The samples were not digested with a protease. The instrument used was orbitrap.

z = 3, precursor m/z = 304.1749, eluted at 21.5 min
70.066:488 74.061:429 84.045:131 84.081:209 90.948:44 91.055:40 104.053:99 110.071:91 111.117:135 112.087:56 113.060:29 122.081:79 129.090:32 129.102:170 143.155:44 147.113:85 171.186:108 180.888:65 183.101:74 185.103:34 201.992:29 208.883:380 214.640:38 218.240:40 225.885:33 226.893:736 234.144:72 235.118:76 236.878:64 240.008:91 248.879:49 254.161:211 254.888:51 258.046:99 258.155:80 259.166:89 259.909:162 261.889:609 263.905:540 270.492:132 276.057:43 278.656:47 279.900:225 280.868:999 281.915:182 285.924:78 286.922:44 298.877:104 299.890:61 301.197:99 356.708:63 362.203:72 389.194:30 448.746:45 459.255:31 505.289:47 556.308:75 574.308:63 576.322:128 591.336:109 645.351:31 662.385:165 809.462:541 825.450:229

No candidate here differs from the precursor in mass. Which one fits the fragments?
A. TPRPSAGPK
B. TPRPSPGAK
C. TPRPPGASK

C.

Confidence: very strong
Fragment matches: Imm-P 70.066, y1^2+ 74.061, Imm-K-17 84.081, Imm-R-17 112.087, y1-18 129.102, y1 147.113, y2 234.144, y8^3+ 270.492, y6^2+ 278.656, y7^2+ 356.708, y4 362.203, y5 459.255, y6 556.308, y8 809.462